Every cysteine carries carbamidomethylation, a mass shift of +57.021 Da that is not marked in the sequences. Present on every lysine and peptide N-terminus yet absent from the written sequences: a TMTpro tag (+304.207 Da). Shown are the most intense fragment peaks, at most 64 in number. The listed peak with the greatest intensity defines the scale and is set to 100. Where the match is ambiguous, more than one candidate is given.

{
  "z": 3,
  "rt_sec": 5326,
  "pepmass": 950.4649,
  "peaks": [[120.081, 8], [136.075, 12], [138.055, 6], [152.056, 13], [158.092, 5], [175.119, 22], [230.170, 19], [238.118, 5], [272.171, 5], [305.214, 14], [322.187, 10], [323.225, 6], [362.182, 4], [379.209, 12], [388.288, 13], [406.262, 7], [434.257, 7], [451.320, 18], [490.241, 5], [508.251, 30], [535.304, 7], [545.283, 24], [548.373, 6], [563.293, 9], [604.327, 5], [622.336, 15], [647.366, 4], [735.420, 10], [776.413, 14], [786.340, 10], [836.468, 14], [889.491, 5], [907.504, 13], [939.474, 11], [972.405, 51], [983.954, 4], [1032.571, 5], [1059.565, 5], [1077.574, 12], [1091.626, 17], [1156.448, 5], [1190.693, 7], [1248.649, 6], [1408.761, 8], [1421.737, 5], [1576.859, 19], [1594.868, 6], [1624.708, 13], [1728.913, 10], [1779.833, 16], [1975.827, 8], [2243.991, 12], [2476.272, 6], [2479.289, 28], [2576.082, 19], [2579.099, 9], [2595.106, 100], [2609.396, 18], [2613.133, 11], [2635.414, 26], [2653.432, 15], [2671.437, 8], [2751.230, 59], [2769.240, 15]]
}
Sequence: TESITATS(+79.97)PASMVGGKPGS(+79.97)FR
Conf.: fairly high
Other candidates: TESITAT(+79.97)SPASMVGGKPGS(+79.97)FR (very low)
The doubt is over which residue is modified.
PTMs: phosphorylation on S8 and phosphorylation on S19; Mass error: +0.0 ppm; Matched intensity: 25%; Order not shown by the fragments: T7-S19
Fragment annotation under the best match:
120.081,Imm-F
158.092,y1-NH3
175.119,y1
305.214,intact tag
322.187,y2
406.262,b1
535.304,b2
545.283,y5-H3PO4
604.327,b3-H2O
622.336,b3
735.420,b4
836.468,b5
889.491,b6-H2O
907.504,b6
1077.574,b8-H3PO4
1091.626,y8-H3PO4
1190.693,y9-H3PO4
1408.761,y11-H3PO4
1576.859,y13-H3PO4

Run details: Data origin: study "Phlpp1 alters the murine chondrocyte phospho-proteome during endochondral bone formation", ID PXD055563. Organism of origin: Mus musculus. Sample details: material: chondrocytes; extract: phosphopeptide enriched (Fe-NTA); fraction: 09. For digestion, trypsin was used. Instrument | Orbitrap Fusion Lumos.